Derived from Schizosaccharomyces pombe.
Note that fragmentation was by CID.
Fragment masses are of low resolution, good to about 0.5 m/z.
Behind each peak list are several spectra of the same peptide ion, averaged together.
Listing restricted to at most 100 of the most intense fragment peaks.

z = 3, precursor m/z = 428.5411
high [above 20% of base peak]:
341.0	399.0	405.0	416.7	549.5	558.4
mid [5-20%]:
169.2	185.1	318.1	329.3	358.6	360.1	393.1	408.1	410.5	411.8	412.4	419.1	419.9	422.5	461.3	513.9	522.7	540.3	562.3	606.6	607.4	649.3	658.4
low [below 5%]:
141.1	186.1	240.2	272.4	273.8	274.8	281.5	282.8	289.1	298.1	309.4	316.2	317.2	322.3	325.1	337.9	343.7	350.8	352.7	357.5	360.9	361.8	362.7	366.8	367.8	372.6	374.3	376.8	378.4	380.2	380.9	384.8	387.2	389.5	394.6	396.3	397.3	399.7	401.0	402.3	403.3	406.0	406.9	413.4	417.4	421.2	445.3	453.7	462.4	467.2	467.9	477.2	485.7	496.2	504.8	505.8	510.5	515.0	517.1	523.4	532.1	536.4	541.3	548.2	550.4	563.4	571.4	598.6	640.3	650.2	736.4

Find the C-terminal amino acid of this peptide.
R (arginine).

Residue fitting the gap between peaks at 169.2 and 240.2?
A gap of 71.0 fits alanine (A), residue mass 71.0.

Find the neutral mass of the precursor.
1282.601 Da; that is (m/z − 1.00728) times 3.

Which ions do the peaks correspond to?
a2 = 141.1 | b2 = 169.2 | b3 = 240.2 | b5-H2O = 393.1 | y12^3 = 405.0 | y4 = 461.3 | y10^2 = 522.7 | b6 = 548.2 | y11^2 = 558.4 | y5 = 562.3 | y5 13C = 563.4 | y12^2 = 606.6 | y6 = 649.3 | y6 13C = 650.2

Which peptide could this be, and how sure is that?
APAGNHSSTTANR
P(correct): 0.99

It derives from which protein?
E3 ubiquitin-protein ligase pub3 (pub3, O14326), residues 136 to 148.

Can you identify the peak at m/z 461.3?
m/z 461.3 corresponds to y4, i.e. the last 4 residues (TANR), charge 1+.

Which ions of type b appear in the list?
b2, b3 and b6.

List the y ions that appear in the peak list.
y4, y5, y6, y10, y11 and y12.